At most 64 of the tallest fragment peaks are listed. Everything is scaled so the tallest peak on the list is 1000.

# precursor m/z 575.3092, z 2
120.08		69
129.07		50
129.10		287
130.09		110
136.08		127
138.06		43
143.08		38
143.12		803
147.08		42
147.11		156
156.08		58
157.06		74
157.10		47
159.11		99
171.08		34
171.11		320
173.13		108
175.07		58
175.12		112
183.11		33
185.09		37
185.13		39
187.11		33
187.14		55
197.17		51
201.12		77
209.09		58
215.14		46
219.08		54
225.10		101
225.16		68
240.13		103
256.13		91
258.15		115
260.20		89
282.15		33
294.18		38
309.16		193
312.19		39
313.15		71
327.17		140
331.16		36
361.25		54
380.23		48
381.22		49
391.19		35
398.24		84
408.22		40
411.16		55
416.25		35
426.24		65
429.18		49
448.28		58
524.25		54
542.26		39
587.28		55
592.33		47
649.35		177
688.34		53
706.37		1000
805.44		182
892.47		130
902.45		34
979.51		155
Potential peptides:
- GLSSVGGGSSTIK	99%
Chemical formula: C47H84N14O19 | Calculated monoisotopic mass: 1148.6037 Da | Neutral mass: 1148.604 Da | Cleavage: one end was not made by the enzyme
Assignments:
  147.11 y1
  260.20 y2
  361.25 y3
  448.28 y4
  592.33 y6
  649.35 y7
  706.37 y8
  805.44 y9
  892.47 y10
  979.51 y11
  171.11 b2
  258.15 b3
  129.10 y1-H2O
  130.09 y1-NH3
  240.13 b3-H2O
  327.17 b4-H2O
  426.24 b5-H2O
  143.12 a2
  147.08 internal SS-CO
  157.06 internal SS-H2O
  157.10 internal VG
  159.11 internal SV-CO
  173.13 internal LS-CO
  175.07 internal SS
  183.11 internal LS-H2O
  187.11 internal SV
  187.14 internal TI-CO
  201.12 internal LS
  215.14 internal TI
  331.16 internal SSVG

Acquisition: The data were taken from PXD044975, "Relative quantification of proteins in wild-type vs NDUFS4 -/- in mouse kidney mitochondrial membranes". Sampled organism(s): Mus musculus. Conditions of this sample: material: kidney mitochondrial membranes; genotype: Ndufs4 knockout (-/-); health: Leigh syndrome model; time: age 4-5 weeks. Peptides were produced with trypsin as the protease. Recorded with HCD fragmentation (instrument: Q Exactive HF).